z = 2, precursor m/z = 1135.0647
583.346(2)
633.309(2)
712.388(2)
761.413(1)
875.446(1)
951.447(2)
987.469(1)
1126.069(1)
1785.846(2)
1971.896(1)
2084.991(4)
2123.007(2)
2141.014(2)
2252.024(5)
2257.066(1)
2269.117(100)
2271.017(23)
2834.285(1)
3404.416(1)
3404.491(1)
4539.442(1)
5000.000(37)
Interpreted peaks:
583.346: b6
633.309: y4
712.388: b7
761.413: y5
875.446: b8
987.469: y7-H2O
1126.069: precursor-H2O++
1785.846: y13
1971.896: y15
2084.991: y16
2123.007: b17
2269.117: precursor
Candidate: AILADVEYLEFEDKYWHK
Confidence: 90%
Alternatives: none in contention
Mods: none
Intensity explained: 61%
Bond coverage: 9 of 17
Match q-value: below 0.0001
Observed mass: 2268.115 Da

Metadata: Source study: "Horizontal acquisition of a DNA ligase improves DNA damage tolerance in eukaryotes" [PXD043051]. The sample derives from Adineta vaga. Experimental condition: material: whole animal soluble protein extract. Proteins were subjected to digestion with trypsin. Recorded on timsTOF Pro.